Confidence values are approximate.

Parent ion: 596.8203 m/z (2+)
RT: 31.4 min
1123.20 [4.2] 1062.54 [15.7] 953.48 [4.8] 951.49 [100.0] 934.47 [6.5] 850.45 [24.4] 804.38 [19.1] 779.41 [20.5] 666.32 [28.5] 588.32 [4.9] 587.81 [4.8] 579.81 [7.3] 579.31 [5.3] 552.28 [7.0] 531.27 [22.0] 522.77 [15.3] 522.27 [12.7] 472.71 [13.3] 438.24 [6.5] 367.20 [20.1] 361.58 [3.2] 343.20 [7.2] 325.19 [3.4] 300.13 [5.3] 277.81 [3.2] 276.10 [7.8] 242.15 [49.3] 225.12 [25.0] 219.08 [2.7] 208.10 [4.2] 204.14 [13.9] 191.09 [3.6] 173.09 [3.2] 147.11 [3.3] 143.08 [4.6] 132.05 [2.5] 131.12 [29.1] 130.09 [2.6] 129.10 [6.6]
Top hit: IQTALNNAYGK (confidence 99%)
Elemental formula: C52H85N15O17 | Calculated mass: 1191.6248 Da | Error: +1.1 ppm | Explained intensity: 71% | Backbone bonds with an ion: 9 of 10 | Precursor neutral mass: 1191.626 Da | Stretches of unproven order: I1-Q2
Peak annotations: 129.10 = y1-H2O+, 130.09 = y1-NH3+, 147.11 = y1+, 173.09 = internal-TA, 204.14 = y2+, 225.12 = b2-NH3+, 242.15 = b2+, 300.13 = internal-NNA, 325.19 = b3-H2O+, 343.20 = b3+, 367.20 = y3+, 438.24 = y4+, 531.27 = y10-H2O++, 552.28 = y5+, 666.32 = y6+, 779.41 = y7+, 850.45 = y8+, 934.47 = y9-NH3+, 951.49 = y9+, 1062.54 = y10-NH3+

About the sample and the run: The sample comes from Homo sapiens. Dissociation method: HCD.